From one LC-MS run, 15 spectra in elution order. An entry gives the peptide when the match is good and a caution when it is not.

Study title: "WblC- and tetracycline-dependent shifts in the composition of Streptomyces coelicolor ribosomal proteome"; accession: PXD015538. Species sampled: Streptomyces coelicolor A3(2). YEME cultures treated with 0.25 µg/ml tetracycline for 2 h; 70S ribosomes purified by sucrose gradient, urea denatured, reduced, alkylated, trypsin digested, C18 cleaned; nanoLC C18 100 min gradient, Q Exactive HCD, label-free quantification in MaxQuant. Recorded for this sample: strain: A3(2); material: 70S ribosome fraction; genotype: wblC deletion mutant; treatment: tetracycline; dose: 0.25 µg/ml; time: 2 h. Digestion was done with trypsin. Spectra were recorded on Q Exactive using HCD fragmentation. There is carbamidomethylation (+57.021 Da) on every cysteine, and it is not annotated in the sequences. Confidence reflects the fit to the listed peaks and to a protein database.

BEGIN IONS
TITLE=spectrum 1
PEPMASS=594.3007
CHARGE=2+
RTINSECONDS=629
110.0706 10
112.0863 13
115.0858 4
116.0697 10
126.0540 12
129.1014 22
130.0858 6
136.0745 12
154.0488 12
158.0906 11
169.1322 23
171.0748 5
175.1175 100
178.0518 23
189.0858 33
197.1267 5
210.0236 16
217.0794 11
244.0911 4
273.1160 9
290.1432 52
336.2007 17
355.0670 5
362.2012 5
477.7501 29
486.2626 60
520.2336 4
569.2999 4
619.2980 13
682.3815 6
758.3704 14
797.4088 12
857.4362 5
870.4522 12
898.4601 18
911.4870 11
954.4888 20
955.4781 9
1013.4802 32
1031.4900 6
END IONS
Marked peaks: y1 = 175.1175; y2 = 290.1432; y4 = 520.2336; y5 = 619.2980; y8^2 = 486.2626; b2 = 217.0794; b5 = 569.2999; b8 = 898.4601; b9 = 1013.4802; y1-NH3 = 158.0906; y2-NH3 = 273.1160; y6-NH3 = 758.3704; y7-NH3 = 857.4362; y8-NH3 = 954.4888; y8-NH3^2 = 477.7501; a2 = 189.0858; internal PV-CO = 169.1322; internal PV = 197.1267; internal PVRVTE = 682.3815; R-NH3 immonium = 112.0863
Top candidate: SEPVRVTEDR - 0.90

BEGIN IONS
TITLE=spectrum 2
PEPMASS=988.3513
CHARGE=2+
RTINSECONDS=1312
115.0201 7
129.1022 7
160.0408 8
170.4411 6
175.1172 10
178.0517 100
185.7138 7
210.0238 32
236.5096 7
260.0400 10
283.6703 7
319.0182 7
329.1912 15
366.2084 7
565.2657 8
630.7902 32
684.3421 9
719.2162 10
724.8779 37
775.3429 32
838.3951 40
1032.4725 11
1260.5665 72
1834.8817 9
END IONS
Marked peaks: none made
Top candidate: no confident match

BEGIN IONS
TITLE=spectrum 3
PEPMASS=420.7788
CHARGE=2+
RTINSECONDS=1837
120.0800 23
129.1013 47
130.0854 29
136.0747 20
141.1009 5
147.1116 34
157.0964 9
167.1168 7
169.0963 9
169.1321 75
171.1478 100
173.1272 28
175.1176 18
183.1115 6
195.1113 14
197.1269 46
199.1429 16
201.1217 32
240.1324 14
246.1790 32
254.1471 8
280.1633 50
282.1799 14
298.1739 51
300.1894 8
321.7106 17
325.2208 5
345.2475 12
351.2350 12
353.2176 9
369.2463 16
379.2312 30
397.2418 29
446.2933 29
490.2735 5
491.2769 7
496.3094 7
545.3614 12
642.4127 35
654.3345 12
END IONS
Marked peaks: y1 = 147.1116; y2 = 246.1790; y3 = 345.2475; y4 = 446.2933; y5 = 545.3614; y6 = 642.4127; y6^2 = 321.7106; b2 = 199.1429; b5 = 496.3094; y1-H2O = 129.1013; y1-NH3 = 130.0854; a2 = 171.1478; internal PVT-H2O = 280.1633; internal VTV-H2O = 282.1799; internal PVT = 298.1739; internal VTV = 300.1894; internal VPVT = 397.2418
Top candidate: VVPVTVVK - 0.95

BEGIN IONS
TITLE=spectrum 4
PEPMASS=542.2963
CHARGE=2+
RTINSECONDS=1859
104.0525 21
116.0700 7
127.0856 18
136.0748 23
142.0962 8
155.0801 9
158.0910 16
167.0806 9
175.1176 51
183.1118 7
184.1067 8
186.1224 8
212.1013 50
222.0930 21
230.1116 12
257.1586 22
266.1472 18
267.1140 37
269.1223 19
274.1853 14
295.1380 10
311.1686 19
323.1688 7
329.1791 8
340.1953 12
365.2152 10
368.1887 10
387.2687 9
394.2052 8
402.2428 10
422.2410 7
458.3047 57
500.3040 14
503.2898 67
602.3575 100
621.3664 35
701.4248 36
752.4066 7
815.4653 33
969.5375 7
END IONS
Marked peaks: y8 = 815.4653; y10 = 969.5375; b4 = 269.1223
Top candidate: GGGPAADALRAK - 0.20; else NVPDIRDVR - 0.10
The evidence is split between these peptides.

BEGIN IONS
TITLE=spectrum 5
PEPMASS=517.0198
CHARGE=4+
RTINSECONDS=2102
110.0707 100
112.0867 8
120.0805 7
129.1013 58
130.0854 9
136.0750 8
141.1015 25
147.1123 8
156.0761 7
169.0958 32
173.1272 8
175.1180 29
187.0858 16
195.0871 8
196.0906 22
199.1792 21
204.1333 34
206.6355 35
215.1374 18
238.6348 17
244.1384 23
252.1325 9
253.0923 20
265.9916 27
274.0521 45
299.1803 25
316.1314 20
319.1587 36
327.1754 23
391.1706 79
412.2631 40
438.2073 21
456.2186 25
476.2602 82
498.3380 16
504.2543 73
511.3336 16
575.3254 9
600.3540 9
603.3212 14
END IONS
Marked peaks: none made
Top candidate: no reliable match

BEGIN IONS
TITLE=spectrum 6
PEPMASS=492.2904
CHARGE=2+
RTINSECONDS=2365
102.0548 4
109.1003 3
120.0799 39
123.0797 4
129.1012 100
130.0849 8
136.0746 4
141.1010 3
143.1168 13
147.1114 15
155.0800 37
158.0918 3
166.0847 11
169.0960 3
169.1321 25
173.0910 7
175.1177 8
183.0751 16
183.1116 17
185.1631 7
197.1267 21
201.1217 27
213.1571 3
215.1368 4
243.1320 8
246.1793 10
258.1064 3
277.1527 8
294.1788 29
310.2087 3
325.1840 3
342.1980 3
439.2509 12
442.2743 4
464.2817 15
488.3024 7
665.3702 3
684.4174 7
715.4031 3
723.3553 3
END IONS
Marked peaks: y1 = 147.1114; y2 = 246.1793; y4 = 488.3024; y6 = 684.4174; y1-H2O = 129.1012; y1-NH3 = 130.0849; a1 = 102.0548; a2 = 201.1217
Top candidate: EVAPVIEVK - 0.65

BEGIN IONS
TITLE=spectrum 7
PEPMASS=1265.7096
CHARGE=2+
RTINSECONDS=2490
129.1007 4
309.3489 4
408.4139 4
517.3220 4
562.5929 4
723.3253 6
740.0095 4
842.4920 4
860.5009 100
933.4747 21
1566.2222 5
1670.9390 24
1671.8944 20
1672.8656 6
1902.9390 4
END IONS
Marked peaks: none made
Top candidate: unassigned

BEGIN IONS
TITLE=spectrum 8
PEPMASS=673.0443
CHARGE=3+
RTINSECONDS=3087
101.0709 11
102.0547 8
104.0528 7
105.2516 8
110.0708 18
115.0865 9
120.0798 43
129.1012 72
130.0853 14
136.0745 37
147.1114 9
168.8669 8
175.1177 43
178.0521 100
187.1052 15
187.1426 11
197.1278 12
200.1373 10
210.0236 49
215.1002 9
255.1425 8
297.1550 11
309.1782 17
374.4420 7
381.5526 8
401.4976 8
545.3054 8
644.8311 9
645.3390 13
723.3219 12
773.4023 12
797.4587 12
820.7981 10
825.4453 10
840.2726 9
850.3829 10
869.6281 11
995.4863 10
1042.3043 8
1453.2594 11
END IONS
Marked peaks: none made
Top candidate: unknown

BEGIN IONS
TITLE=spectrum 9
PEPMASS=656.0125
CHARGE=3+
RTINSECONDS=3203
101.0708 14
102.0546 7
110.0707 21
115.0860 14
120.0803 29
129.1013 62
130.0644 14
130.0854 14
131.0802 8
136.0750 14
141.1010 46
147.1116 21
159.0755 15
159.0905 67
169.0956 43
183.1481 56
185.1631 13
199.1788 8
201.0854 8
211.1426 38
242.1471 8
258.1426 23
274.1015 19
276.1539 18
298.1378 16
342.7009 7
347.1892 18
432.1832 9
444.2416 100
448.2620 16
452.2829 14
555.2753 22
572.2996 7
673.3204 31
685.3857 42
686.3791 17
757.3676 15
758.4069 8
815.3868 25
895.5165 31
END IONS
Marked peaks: none made
Top candidate: unidentified

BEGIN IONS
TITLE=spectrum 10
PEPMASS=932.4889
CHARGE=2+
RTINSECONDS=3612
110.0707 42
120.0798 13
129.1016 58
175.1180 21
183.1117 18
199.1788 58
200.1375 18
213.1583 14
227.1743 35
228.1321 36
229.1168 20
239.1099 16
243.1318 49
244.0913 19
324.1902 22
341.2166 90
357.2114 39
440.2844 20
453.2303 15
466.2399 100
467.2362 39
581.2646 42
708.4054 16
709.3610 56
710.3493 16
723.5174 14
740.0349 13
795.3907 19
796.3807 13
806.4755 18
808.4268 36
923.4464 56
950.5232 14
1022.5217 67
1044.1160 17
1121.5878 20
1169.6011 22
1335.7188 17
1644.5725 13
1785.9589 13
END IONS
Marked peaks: none made
Top candidate: no confident match

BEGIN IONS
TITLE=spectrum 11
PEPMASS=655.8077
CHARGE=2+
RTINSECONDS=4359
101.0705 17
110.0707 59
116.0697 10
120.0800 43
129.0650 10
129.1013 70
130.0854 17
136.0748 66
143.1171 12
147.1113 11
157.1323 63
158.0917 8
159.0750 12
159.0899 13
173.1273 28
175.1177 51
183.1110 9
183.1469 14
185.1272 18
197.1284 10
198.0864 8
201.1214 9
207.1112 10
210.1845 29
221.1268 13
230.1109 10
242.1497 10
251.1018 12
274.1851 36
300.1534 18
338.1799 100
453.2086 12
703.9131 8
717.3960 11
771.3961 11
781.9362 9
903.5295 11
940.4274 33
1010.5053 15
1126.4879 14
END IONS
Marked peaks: y1 = 175.1177; y2 = 338.1799; y3 = 453.2086; y7 = 940.4274; y9 = 1126.4879; b2 = 185.1272; b3 = 300.1534; y1-NH3 = 158.0917; a2 = 157.1323; internal AG-CO = 101.0705; internal AG = 129.0650; Y immonium = 136.0748; W immonium = 159.0899
Top candidate: ALDAGWMIDYR - 0.85

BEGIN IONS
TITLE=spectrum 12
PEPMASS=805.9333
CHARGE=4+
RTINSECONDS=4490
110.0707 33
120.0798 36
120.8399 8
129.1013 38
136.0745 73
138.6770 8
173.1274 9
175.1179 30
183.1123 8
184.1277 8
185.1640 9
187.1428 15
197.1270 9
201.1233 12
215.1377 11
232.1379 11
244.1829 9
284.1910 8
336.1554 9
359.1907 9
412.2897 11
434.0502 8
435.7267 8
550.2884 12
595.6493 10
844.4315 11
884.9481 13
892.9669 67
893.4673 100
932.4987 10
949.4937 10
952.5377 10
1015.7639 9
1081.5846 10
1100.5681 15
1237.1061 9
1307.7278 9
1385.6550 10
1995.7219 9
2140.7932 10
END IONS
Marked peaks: none made
Top candidate: not identified

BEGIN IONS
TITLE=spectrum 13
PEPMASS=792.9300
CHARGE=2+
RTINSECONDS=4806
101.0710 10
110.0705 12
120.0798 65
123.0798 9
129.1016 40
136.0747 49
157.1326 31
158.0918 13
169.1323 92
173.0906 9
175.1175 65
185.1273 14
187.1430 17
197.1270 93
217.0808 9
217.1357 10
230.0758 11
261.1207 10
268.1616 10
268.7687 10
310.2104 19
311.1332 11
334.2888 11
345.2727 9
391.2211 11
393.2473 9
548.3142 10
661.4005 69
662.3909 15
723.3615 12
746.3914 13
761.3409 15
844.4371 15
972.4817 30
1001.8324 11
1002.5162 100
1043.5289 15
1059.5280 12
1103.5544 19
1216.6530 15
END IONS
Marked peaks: y1 = 175.1175; y4 = 548.3142; y5 = 661.4005; y8 = 1002.5162; y9 = 1103.5544; y10 = 1216.6530; b2 = 173.0906; y1-NH3 = 158.0918; internal APV = 268.1616; internal PVL = 310.2104; Y immonium = 136.0747
Top candidate: TAPVLTPEDLPYLR - 0.98

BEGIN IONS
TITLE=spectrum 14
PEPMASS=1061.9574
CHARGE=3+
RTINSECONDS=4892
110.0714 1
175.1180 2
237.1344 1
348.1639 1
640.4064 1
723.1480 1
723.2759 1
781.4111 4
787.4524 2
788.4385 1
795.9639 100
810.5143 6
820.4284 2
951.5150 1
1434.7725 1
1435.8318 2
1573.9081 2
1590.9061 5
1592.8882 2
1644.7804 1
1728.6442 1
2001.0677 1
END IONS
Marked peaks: none made
Top candidate: no reliable match

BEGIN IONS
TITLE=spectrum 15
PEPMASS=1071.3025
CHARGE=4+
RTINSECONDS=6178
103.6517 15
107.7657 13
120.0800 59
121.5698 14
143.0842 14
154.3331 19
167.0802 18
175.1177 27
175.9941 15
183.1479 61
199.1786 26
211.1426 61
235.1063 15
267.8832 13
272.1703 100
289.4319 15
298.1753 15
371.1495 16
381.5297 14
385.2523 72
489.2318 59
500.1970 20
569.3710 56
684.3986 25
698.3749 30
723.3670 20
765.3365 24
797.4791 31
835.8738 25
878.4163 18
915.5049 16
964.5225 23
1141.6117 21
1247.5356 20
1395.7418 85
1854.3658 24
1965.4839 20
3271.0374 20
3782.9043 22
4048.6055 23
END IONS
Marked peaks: y1 = 175.1177; y2 = 272.1703; y3 = 385.2523; y5 = 569.3710; y6 = 684.3986; y7 = 797.4791; y13 = 1395.7418; y13^2 = 698.3749; a2 = 199.1786; internal LP-CO = 183.1479; internal LP = 211.1426; internal PLS = 298.1753; internal PLYD = 489.2318; internal PSAED = 500.1970; internal PLYDFE = 765.3365; F immonium = 120.0800
Top candidate: LLPLSLDEVAEESGAKDEILPLYDFEPSAEDVLDALLPR - 0.60